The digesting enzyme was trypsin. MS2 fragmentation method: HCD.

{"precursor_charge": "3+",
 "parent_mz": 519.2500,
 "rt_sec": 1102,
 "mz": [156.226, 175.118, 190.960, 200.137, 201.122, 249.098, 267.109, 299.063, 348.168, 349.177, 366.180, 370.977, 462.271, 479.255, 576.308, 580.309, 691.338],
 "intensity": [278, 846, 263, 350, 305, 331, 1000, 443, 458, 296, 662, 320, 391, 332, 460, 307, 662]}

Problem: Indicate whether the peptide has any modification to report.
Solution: None.

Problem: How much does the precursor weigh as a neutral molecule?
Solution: 1554.728 Da, calculated as (m/z − 1.00728) × 3.

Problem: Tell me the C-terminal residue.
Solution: It is arginine (R).

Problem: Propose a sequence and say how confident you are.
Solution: {"EHVLEEQDNSSIR": "firm, 99%"}

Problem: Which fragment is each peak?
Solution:
b2	267.11
y1	175.12
y6	691.34
b3	366.18
y5	576.31
b3-H2O	348.17
y4	462.27
b4	479.26
b2-H2O	249.10
internal SI	201.12

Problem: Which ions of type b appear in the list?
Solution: b2, b3 and b4.

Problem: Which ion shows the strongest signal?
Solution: The signal at m/z 267.109 is annotated b2: the first 2 residues (EH), charge 1+.